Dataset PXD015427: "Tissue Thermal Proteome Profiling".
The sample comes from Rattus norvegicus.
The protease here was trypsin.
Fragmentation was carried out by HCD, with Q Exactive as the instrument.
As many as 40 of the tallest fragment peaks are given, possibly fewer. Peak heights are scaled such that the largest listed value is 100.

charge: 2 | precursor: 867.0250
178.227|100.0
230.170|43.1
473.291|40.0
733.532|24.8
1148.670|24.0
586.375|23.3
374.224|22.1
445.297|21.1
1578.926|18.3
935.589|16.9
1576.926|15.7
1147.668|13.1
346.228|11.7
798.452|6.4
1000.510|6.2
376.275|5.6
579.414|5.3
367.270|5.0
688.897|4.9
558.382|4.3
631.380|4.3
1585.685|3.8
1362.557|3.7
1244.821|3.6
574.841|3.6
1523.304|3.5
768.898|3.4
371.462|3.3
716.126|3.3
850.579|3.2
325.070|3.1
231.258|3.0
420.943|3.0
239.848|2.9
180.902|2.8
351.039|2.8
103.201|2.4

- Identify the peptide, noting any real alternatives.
  (+229.16)-GSVLPDSDK(+229.16)K(+229.16) - 0.99

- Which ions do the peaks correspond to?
  - 230.17: cleaved tag
- 346.23: a(2)
- 374.22: b(2)
- 376.28: y(1)
- 445.30: a(3)
- 473.29: b(3)
- 558.38: a(4)
- 586.38: b(4)
- 733.53: y(2)
- 798.45: b(6)
- 935.59: y(4)
- 1000.51: b(8)
- 1147.67: y(6)

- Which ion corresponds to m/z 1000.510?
  m/z 1000.510: b(8), the first 8 residues (GSVLPDSD), charge 1+.

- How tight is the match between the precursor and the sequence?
  The computed m/z is 867.0242; the error is therefore +0.9 ppm.

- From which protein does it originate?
  Sterol carrier protein 2 (Scp2, P11915), residues 483 to 492 (other genes whose proteins hold it: 1).